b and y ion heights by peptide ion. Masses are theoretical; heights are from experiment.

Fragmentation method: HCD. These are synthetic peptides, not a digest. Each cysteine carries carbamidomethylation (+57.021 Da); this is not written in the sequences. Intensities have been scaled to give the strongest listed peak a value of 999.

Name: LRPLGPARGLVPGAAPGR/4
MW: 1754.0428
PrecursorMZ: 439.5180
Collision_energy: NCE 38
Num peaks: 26
165.100 280 y3(2+)
175.119 360 y1
200.619 30 y4(2+)
232.140 230 y2
270.192 260 b2
313.174 220 y7(2+)
317.705 10 b6(2+)
329.193 999 y3
400.230 300 y4
431.275 240 b8(2+)
459.785 250 b9(2+)
471.267 230 y5
480.329 20 b4
516.327 480 b10(2+)
528.289 659 y6
537.351 60 b5
565.861 470 b11(2+)
614.388 20 b12(2+)
625.342 170 y7
638.368 20 y14(2+)
642.899 569 b13(2+)
678.417 120 b14(2+)
705.441 30 b7
762.462 50 b16(2+)
861.542 60 b8
1031.647 30 b10

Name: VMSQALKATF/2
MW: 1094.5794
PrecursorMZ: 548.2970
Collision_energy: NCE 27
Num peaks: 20
166.086 999 y1
231.116 350 b2
267.134 150 y2
318.148 70 b3
389.727 20 y7(2+)
433.243 90 y8(2+)
446.207 30 b4
465.758 100 b9(2+)
466.266 230 y4
498.763 40 y9(2+)
517.244 40 b5
579.350 180 y5
630.328 40 b6
650.387 320 y6
758.423 30 b7
778.446 70 y7
829.460 130 b8
865.478 849 y8
930.508 130 b9
996.518 110 y9

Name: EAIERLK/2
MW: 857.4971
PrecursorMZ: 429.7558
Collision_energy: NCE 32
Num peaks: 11
147.113 150 y1
201.087 170 b2
260.197 70 y2
329.716 270 y5(2+)
365.235 160 y6(2+)
416.298 290 y3
545.341 999 y4
599.315 70 b5
658.425 759 y5
712.399 80 b6
729.462 260 y6

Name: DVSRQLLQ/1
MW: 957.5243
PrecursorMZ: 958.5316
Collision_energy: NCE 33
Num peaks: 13
147.076 250 y1
215.103 130 b2
260.160 90 y2
302.135 60 b3
373.245 30 y3
458.236 639 b4
501.303 50 y4
586.294 200 b5
657.404 60 y5
699.378 220 b6
744.436 80 y6
812.462 549 b7
843.505 999 y7

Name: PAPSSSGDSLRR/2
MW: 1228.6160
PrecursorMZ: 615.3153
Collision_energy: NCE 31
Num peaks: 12
169.097 100 b2
175.119 130 y1
531.270 999 y10(2+)
531.336 110 y4
566.789 210 y11(2+)
699.294 120 b8
703.385 20 y6
790.417 20 y7
877.449 20 y8
964.481 20 y9
1055.512 70 b11
1061.533 90 y10

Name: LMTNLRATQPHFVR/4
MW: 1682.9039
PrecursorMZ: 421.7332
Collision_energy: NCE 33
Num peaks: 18
175.119 410 y1
245.132 30 b2
274.187 110 y2
279.661 220 y4(2+)
328.187 450 y5(2+)
421.256 869 y3
478.259 30 y8(2+)
480.600 579 y12(3+)
524.281 370 y13(3+)
556.310 140 y9(2+)
558.315 430 y4
612.852 200 y10(2+)
655.367 999 y5
669.873 529 y11(2+)
720.397 789 y12(2+)
783.426 30 y6
884.474 70 y7
955.511 30 y8

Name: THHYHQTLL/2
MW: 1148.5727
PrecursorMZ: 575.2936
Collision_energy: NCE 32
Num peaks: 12
132.102 60 y1
239.114 999 b2
245.186 200 y2
376.173 260 b3
402.680 689 b6(2+)
453.204 729 b7(2+)
509.746 100 b8(2+)
539.236 130 b4
611.351 160 y5
676.295 230 b5
804.354 180 b6
911.473 230 y7

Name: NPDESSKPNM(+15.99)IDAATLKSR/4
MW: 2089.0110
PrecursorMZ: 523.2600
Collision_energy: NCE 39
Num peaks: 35
175.119 330 y1
195.627 40 y3(2+)
212.103 340 b2
252.169 130 y4(2+)
262.151 410 y2
302.692 200 y5(2+)
327.130 30 b3
338.211 130 y6(2+)
373.730 220 y7(2+)
390.246 999 y3
431.243 190 y8(2+)
444.903 110 y12(3+)
456.173 20 b4
487.601 30 y13(3+)
487.785 110 y9(2+)
503.330 719 y4
516.612 40 y14(3+)
545.623 40 y15(3+)
558.735 20 b10(2+)
561.303 90 y10(2+)
604.378 789 y5
618.324 70 y11(2+)
659.330 20 y18(3+)
666.851 280 y12(2+)
675.415 410 y6
730.898 40 y13(2+)
746.452 410 y7
758.332 30 b7
774.414 20 y14(2+)
817.930 50 y15(2+)
861.479 579 y8
974.563 140 y9
1121.598 30 y10
1235.641 20 y11
1332.694 30 y12

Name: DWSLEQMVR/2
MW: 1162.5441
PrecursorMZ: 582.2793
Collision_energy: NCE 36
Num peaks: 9
175.119 150 y1
274.187 60 y2
302.114 190 b2
389.146 50 b3
405.228 60 y3
533.286 220 y4
662.329 360 y5
775.413 260 y6
862.445 999 y7

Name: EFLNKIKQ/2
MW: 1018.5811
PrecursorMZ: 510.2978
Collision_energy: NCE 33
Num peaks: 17
147.076 999 y1
275.171 729 y2
277.118 470 b2
315.700 90 y5(2+)
372.242 200 y6(2+)
388.255 240 y3
390.202 50 b3
437.263 70 b7(2+)
445.777 180 y7(2+)
504.245 40 b4
516.350 310 y4
630.393 749 y5
632.340 70 b5
743.477 749 y6
745.424 230 b6
873.519 80 b7
890.546 60 y7

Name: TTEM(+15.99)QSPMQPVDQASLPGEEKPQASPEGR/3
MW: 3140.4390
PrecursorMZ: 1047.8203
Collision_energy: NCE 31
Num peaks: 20
203.103 80 b2
232.140 160 y2
332.145 190 b3
458.236 180 y4
479.181 70 b4
545.268 170 y5
616.305 70 y6
691.339 589 y13(2+)
747.881 60 y14(2+)
791.397 100 y15(2+)
841.416 749 y8
948.458 70 y18(2+)
969.511 180 y9
1046.519 480 y20(2+)
1098.554 90 y10
1268.111 50 y24(2+)
1381.671 999 y13
1494.755 80 y14
1581.787 120 y15
1780.882 80 y17

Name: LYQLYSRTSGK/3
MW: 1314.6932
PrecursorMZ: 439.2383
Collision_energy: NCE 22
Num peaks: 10
277.155 140 b2
318.177 20 y6(2+)
399.709 90 y7(2+)
405.213 50 b3
456.251 240 y8(2+)
520.280 999 y9(2+)
601.812 549 y10(2+)
635.347 20 y6
798.410 40 y7
911.495 20 y8

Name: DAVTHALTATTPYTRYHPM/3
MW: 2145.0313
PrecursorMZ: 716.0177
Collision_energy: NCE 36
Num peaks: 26
150.058 30 y1
187.071 170 b2
247.111 999 y2
286.140 90 b3
384.170 20 y3
387.187 50 b4
524.246 100 b5
532.753 130 y8(2+)
583.277 20 y9(2+)
595.283 180 b6
703.334 10 y5
708.367 80 b7
719.843 20 y12(2+)
776.385 20 y13(2+)
800.410 20 b15(2+)
804.382 30 y6
809.415 40 b8
811.903 30 y14(2+)
880.452 40 b9
881.942 30 b16(2+)
950.471 30 b17(2+)
967.445 30 y7
981.500 10 b10
1064.498 200 y8
1165.546 30 y9
1266.594 20 y10